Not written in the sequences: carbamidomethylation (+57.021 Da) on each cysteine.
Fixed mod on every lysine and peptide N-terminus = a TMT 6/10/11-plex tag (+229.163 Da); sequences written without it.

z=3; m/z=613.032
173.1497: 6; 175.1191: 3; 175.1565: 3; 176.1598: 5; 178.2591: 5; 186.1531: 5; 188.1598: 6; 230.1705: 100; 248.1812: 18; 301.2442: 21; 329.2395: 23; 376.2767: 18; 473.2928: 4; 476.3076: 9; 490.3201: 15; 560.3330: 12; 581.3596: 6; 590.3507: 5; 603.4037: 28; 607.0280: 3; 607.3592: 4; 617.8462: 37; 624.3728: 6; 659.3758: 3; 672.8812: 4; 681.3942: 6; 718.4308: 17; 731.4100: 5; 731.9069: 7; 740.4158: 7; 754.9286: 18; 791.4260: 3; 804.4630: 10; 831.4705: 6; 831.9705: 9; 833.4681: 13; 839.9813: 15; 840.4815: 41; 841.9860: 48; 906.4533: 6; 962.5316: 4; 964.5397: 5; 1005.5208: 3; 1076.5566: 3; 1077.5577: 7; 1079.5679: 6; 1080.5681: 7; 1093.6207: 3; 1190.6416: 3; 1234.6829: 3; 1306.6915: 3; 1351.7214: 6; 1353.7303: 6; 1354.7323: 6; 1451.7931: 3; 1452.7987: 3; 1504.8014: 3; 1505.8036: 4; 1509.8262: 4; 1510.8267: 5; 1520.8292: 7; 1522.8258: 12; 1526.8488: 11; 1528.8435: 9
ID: VFNGKDDINK (very strong)
PTMs: only the fixed ones
Chemical formula: C74[13C]12H140N17[15N]3O23
Intensity explained: 50%
Bonds covered: 7 of 9
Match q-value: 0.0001
Precursor neutral mass: 1836.074 Da
Residues the ladder does not order: G4-D6
Marked peaks: [(376.2767, "y1 +K"), (490.3201, "y2 +N"), (603.4037, "y3 +I"), (718.4308, "y4 +D"), (624.3728, "y7^2+ +GKD"), (681.3942, "y8^2+ +N"), (754.9286, "y9^2+ +F"), (329.2395, "b1 +V"), (476.3076, "b2 +F"), (590.3507, "b3 +N"), (560.3330, "b6^2+ +GKD"), (1234.6829, "b7 +D"), (617.8462, "b7^2+"), (731.4100, "b9^2+ +IN"), (473.2928, "y2-17"), (672.8812, "y8-17^2+"), (301.2442, "a1"), (607.0280, "precursor-18^3+"), (607.3592, "precursor-17^3+"), (230.1705, "tag ion"), (731.9069, "b9^2+ 13C")]

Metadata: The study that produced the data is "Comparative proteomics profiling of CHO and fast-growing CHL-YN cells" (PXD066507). Sampled organism(s): Cricetulus griseus. Recorded for this sample: tmt channels: CHO-K1-IgG cells, CHL-YN-IgG cells, lung tissue (triplicates); fraction: 24. Enzyme: trypsin. The instrument in this experiment was Orbitrap Fusion Lumos; ions were fragmented by HCD.